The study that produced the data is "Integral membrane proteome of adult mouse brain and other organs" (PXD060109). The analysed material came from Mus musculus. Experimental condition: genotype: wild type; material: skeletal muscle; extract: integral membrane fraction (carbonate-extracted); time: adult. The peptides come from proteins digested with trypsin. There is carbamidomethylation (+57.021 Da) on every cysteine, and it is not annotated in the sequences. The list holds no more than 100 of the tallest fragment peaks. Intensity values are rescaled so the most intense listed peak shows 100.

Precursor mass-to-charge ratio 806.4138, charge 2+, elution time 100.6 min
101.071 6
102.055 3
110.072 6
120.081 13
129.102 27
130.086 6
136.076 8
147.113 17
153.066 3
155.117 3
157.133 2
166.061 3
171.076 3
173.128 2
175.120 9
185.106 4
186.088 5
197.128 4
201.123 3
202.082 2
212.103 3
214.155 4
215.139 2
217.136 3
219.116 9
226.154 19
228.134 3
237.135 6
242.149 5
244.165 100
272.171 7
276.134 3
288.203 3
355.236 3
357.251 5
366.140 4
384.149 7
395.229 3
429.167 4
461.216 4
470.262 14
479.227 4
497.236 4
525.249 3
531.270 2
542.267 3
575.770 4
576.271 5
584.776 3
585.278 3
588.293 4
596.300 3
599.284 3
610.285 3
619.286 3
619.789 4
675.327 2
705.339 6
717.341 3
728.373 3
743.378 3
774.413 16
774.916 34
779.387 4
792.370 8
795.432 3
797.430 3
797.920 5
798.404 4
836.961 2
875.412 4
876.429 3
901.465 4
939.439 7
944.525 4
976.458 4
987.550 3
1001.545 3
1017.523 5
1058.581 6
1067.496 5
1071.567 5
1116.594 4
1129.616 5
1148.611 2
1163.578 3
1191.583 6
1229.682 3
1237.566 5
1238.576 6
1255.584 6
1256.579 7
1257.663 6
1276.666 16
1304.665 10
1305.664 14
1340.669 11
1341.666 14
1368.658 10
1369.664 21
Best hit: [Formyl]-RPM[Oxidation]LYSFQTSLPK (fair); else [Formyl]-RP[Oxidation]MLYSFQTSLPK (speculative)
These differ only in where the modification sits.
Precursor neutral mass: 1610.813 Da
Annotation for the leading candidate: 101.07 is immonium Q | 120.08 is immonium F | 129.10 is y1-H2O | 130.09 is y1-NH3 | 136.08 is immonium Y | 147.11 is y1 | 185.11 is b1 | 226.15 is y2-H2O | 244.17 is y2 | 357.25 is y3 | 461.22 is b7-H2O²⁺ | 525.25 is b4-NH3 | 575.77 is b9-H2O²⁺ | 576.27 is b9-H2O²⁺ M+1 | 584.78 is b9²⁺ | 585.28 is b9²⁺ M+1 | 619.29 is b10-H2O²⁺ | 619.79 is b10-H2O²⁺ M+1 | 705.34 is b5 | 728.37 is b6-CH4SO | 774.41 is precursor-CH4SO²⁺ | 792.37 is b6 | 939.44 is b7 | 1067.50 is b8 | 1191.58 is b10-CH4SO | 1237.57 is b10-H2O | 1238.58 is b10-H2O M+1 | 1255.58 is b10 | 1256.58 is b10 M+1 | 1304.67 is b11-CH4SO | 1305.66 is b11-CH4SO M+1 | 1340.67 is a11 | 1341.67 is a11 M+1 | 1368.66 is b11